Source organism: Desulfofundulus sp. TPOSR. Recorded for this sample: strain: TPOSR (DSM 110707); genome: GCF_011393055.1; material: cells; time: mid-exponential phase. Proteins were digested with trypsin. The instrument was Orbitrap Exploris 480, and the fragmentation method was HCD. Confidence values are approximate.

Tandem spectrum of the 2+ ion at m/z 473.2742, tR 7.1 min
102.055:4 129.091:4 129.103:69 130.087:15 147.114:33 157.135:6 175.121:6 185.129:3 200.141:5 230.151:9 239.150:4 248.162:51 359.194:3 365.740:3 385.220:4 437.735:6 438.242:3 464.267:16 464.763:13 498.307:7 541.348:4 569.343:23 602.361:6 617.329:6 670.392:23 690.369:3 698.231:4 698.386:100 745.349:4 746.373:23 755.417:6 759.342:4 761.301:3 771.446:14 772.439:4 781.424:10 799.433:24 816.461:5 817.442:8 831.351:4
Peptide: VREIAETK (99%)
Share of listed intensity explained: 78%
What each peak is:
  147.114 y1
  248.162 y2
  690.369 y6
  385.220 b3
  498.307 b4
  569.343 b5
  698.386 b6
  799.433 b7
  129.103 y1-H2O
  130.087 y1-NH3
  230.151 y2-H2O
  359.194 y3-H2O
  239.150 b2-NH3
  781.424 b7-H2O
  541.348 a5
  670.392 a6
  464.267 prec-H2O^2+
  464.763 prec-NH3^2+
  157.135 int IA-CO
  185.129 int IA
  102.055 E immonium